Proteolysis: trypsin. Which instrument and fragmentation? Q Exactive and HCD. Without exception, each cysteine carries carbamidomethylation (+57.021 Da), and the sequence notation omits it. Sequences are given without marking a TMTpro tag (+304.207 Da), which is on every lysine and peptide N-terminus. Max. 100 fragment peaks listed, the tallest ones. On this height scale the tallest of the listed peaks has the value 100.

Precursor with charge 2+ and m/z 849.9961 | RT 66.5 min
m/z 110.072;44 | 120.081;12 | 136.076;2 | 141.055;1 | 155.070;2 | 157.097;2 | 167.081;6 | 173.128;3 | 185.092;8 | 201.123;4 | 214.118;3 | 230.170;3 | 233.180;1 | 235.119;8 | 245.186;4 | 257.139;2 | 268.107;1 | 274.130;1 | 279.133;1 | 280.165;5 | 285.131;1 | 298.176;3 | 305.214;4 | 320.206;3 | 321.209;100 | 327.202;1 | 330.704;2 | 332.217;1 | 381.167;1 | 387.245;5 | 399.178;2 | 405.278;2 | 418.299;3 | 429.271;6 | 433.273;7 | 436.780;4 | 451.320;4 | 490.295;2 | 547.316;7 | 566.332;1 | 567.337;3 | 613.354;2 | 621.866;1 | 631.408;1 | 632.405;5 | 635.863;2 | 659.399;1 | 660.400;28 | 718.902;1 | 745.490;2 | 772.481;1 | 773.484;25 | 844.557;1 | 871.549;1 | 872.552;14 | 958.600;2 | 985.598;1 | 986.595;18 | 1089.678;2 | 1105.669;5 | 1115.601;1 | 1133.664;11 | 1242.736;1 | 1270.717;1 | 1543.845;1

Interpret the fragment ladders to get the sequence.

Given a precursor m/z of 849.9961 and a charge of 2+, the neutral mass equals 1697.978 Da.

y series (read from the C-terminus; start 19.018, water plus a proton):
y2 245.186: +226.168 = possibly L/I + L/I
y3 332.217: +87.031 = S
y4 429.271: +97.054 = P
y5 566.332: +137.061 = H
From the final y ion to the whole peptide (MH+): 1132.65 = residues not identified by this step

b ladder from the N-terminus, baseline proton = 1.007:
b1 433.273: +432.266 = Q with the terminal +304.21
b2 490.295: +57.022 = G
b3 547.316: +57.021 = G
b4 660.400: +113.084 = L/I
b5 773.484: +113.084 = L/I
b6 872.552: +99.068 = V
b7 986.595: +114.043 = N
b8 1133.664: +147.069 = F
b9 1270.717: +137.053 = H

Result: QGGLLVNFHPS(226.168 Da), incomplete where a mass is shown. L stands for leucine or isoleucine, which have the same mass.

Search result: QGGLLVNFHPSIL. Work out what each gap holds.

226.168 = IL (calculated 226.168)
Peptide mass: 1697.979 Da (calculated).

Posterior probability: 99%
Matched peaks: 110.072 [imm. H] | 120.081 [imm. F] | 157.097 [internal PS-CO] | 167.081 [internal PS-H2O] | 173.128 [internal SI-CO] | 185.092 [internal PS] | 201.123 [internal SI] | 214.118 [internal VN] | 235.119 [internal HP] | 245.186 [y2] | 280.165 [internal PSI-H2O] | 298.176 [internal PSI] | 305.214 [cleaved tag] | 327.202 [internal LVN] | 332.217 [y3] | 399.178 [internal NFH] | 405.278 [a1] | 429.271 [y4] | 433.273 [b1] | 490.295 [b2] | 547.316 [b3] | 566.332 [y5] | 632.405 [a4] | 635.863 [b9^2] | 660.400 [b4] | 718.902 [b11-H2O^2] | 745.490 [a5] | 773.484 [b5] | 844.557 [a6] | 872.552 [b6] | 958.600 [a7] | 986.595 [b7] | 1105.669 [a8] | 1133.664 [b8] | 1270.717 [b9]